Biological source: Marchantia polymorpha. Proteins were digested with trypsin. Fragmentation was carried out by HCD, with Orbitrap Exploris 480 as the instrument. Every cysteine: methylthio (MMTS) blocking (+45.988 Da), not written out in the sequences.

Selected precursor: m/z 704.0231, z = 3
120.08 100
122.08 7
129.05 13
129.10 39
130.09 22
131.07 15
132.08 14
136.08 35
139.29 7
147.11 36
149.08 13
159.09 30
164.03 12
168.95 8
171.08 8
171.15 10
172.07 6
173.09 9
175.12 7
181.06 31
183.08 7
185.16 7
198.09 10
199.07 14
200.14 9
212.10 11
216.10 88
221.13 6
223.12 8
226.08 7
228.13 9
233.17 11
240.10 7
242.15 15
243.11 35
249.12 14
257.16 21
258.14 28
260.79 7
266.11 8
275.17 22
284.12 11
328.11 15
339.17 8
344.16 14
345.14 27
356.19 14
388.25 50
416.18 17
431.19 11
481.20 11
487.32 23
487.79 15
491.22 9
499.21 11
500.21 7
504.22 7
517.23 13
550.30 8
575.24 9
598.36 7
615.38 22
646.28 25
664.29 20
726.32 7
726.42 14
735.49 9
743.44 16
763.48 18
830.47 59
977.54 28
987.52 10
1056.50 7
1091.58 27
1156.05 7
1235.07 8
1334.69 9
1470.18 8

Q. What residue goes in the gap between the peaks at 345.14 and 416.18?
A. Observed difference: 71.04. Matching residue: alanine (A). Residue mass: 71.04.

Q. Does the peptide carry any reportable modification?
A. No, none.

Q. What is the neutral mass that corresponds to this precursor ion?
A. 2109.047 Da, calculated as (m/z − 1.00728) × 3.

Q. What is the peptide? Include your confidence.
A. SQEATFINQNFSQQVLQK, probability 99%

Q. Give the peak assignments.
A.
ion	m/z
imm(F)	120.08
y1-H2O	129.10
y1-NH3	130.09
y1	147.11
AT internal	173.09
b2-H2O	198.09
b2-NH3	199.07
IN-CO internal	200.14
b2	216.10
TF-CO internal	221.13
IN internal	228.13
LQ internal	242.15
NQ internal	243.11
TF internal	249.12
y2-H2O	257.16
y2-NH3	258.14
y2	275.17
b3-NH3	328.11
SQQ internal	344.16
b3	345.14
INQ internal	356.19
y3	388.25
b4	416.18
y4	487.32
FSQQ internal	491.22
b5-H2O	499.21
NQNF internal	504.22
b5	517.23
y5-NH3	598.36
y5	615.38
b6-H2O	646.28
b6	664.29
y6-NH3	726.42
y6	743.44
y7	830.47
y8	977.54
y9	1091.58

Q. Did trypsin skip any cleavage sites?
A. Missed sites: 0.

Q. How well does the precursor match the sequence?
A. Calculated m/z: 704.0236; error: -0.8 ppm.